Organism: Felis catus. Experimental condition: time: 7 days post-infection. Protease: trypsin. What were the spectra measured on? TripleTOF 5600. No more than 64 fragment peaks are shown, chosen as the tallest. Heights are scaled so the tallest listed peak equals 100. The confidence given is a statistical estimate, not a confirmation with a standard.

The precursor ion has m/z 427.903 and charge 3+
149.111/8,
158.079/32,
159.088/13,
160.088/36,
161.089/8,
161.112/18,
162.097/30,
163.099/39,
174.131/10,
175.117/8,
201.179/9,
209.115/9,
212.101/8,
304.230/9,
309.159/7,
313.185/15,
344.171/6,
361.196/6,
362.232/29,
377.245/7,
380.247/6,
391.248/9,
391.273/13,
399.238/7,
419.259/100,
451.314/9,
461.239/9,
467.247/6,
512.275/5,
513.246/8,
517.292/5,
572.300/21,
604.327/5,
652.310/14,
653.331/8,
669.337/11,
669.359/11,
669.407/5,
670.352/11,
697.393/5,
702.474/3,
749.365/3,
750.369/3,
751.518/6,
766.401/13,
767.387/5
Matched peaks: 175.117 -> y1; 344.171 -> y2-NH3; 361.196 -> y2; 362.232 -> b1; 419.259 -> b2; 572.300 -> y4; 652.310 -> y5-NH3; 669.337 -> y5; 749.365 -> y6-NH3; 766.401 -> y6
Best candidate: (itraq8)-GGPPPPNWR, probability 0.99
Modifications: an iTRAQ 8-plex tag on the N-terminus
Monoisotopic mass: 1280.6933 Da
Share of listed intensity explained: 35%
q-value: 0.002
Neutral mass: 1280.687 Da